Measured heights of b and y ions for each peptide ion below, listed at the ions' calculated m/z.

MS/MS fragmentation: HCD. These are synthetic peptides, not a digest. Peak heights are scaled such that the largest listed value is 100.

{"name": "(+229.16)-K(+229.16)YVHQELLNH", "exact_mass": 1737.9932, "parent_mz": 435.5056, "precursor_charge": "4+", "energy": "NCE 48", "peaks": [[156.077, 89, "y1"], [270.120, 18, "y2"], [294.218, 70, "b1(2+)"], [329.544, 4, "b4(3+)"], [372.231, 3, "b5(3+)"], [375.749, 100, "b2(2+)"], [383.204, 4, "y3"], [415.245, 2, "b6(3+)"], [425.284, 77, "b3(2+)"], [493.813, 31, "b4(2+)"], [496.288, 2, "y4"], [557.842, 6, "b5(2+)"], [587.428, 17, "b1"], [622.364, 3, "b6(2+)"], [750.491, 11, "b2"], [849.560, 5, "b3"]]}

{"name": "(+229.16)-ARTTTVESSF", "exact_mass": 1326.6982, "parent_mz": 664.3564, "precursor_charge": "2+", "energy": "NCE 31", "peaks": [[253.118, 39, "y2"], [340.150, 8, "y3"], [380.729, 7, "b5(2+)"], [430.264, 15, "b6(2+)"], [457.308, 2, "b2"], [469.193, 3, "y4"], [494.785, 100, "b7(2+)"], [538.301, 74, "b8(2+)"], [581.817, 79, "b9(2+)"], [659.404, 3, "b4"], [760.451, 6, "b5"], [859.520, 22, "b6"], [988.562, 58, "b7"], [1027.505, 3, "y9"], [1075.594, 26, "b8"], [1162.627, 14, "b9"]]}

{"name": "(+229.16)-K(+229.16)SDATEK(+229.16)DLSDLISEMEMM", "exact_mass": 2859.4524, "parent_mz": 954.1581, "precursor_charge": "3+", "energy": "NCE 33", "peaks": [[150.058, 31, "y1"], [281.099, 49, "y2"], [395.247, 46, "b3(2+)"], [410.141, 7, "y3"], [545.811, 5, "b6(2+)"], [587.428, 7, "b1"], [781.953, 53, "b8(2+)"], [789.487, 17, "b3"], [838.495, 17, "b9(2+)"], [882.011, 15, "b10(2+)"], [939.525, 100, "b11(2+)"], [996.067, 95, "b12(2+)"], [1052.609, 75, "b13(2+)"], [1096.125, 25, "b14(2+)"], [1160.646, 83, "b15(2+)"], [1226.166, 34, "b16(2+)"], [1290.688, 47, "b17(2+)"]]}

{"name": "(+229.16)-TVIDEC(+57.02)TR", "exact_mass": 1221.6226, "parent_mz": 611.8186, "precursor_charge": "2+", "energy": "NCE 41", "peaks": [[175.119, 79, "y1"], [276.167, 13, "y2"], [331.218, 49, "b1"], [430.286, 53, "b2"], [436.197, 31, "y3"], [543.370, 29, "b3"], [565.240, 100, "y4"], [658.397, 87, "b4"], [680.267, 14, "y5"], [787.440, 31, "b5"], [793.351, 16, "y6"], [892.419, 17, "y7"], [947.471, 7, "b6"]]}

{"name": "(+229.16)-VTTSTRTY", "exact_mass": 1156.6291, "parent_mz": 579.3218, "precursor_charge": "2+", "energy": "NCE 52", "peaks": [[182.081, 43, "y1"], [283.129, 21, "y2"], [329.239, 100, "b1"], [430.286, 68, "b2"], [439.230, 12, "y3"], [531.334, 52, "b3"], [540.278, 6, "y4"], [618.366, 37, "b4"], [627.310, 6, "y5"], [719.414, 11, "b5"], [728.357, 4, "y6"], [829.405, 6, "y7"]]}

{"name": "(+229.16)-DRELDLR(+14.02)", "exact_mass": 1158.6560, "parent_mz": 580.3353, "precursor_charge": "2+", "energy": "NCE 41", "peaks": [[189.135, 41, "y1"], [302.219, 100, "y2"], [345.197, 11, "b1"], [408.240, 2, "y6(2+)"], [417.246, 2, "y3"], [429.730, 13, "b5(2+)"], [486.272, 2, "b6(2+)"], [501.298, 2, "b2"], [530.330, 3, "y4"], [630.341, 3, "b3"], [659.372, 2, "y5"], [743.425, 3, "b4"], [858.452, 28, "b5"]]}

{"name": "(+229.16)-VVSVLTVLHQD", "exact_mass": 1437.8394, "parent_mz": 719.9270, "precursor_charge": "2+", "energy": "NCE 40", "peaks": [[134.045, 7, "y1"], [262.103, 31, "y2"], [329.239, 61, "b1"], [399.162, 61, "y3"], [428.307, 37, "b2"], [515.339, 66, "b3"], [614.407, 100, "b4"], [727.492, 90, "b5"], [828.539, 91, "b6"], [927.608, 20, "b7"], [1040.692, 7, "b8"]]}

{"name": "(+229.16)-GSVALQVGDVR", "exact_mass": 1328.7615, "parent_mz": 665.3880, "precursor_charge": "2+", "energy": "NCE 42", "peaks": [[175.119, 29, "y1"], [274.187, 100, "y2"], [287.192, 5, "b1"], [374.224, 14, "b2"], [389.214, 1, "y3"], [446.236, 1, "y4"], [473.292, 16, "b3"], [544.329, 32, "b4"], [657.413, 12, "b5"], [785.472, 9, "b6"], [857.484, 1, "y8"], [884.540, 1, "b7"], [1056.589, 3, "b9"]]}